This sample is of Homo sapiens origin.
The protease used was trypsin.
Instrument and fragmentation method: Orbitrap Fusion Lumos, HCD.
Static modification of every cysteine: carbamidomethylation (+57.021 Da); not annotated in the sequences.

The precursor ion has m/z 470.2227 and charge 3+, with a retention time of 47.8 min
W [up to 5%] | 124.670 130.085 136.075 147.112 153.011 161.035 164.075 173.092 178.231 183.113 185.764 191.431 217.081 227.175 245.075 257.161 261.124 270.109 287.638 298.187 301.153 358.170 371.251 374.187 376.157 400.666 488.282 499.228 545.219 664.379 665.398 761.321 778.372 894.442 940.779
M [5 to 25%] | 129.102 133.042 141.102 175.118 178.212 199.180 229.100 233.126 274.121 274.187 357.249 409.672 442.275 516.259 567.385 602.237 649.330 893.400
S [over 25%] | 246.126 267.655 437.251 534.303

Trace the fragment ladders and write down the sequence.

Since the precursor at m/z 470.2227 has charge 3+, its neutral mass is 1407.646 Da.

Beginning at water plus a proton (19.018), read the y ions from the C-terminus:
y1 175.118: +156.100 = R
y2 274.187: +99.069 = V
y3 437.251: +163.064 = Y
y4 534.303: +97.052 = P
y5 649.330: +115.027 = D
y6 778.372: +129.042 = E
y7 893.400: +115.028 = D
From the last y ion to the whole peptide (MH+): 515.25 = an unresolved gap

Reading the b ions from the N-terminus, with a proton (1.007) as the start:
b2 274.121: +273.114 = a gap that could be C(+57.02) + L/I, or S + W
b? 516.259: +242.138 = a gap that could be E + L/I, or K + N

Sequence with mass gaps: {273.114}{242.138}DEDPYVR.

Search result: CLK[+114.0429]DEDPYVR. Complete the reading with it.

Gap 273.114 -> C[+57.0215]L (273.115)
Gap 242.138 -> K[+114.0429] (242.138)
Whole peptide: calculated 1407.645 Da, measured 1407.646.

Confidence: 99%
Peaks accounted for:
534.30,y4
267.66,y4++
437.25,y3
246.13,a2
274.19,y2
175.12,y1
516.26,b3
602.24,internal-K[+114.0429]DED
893.40,y7
274.12,b2
649.33,y5
133.04,a1
233.13,internal-PY-CO
261.12,internal-PY
257.16,y2-NH3
358.17,internal-K[+114.0429]D
136.08,immonium Y
778.37,y6
245.08,internal-DE
499.23,b3-NH3
217.08,internal-DE-CO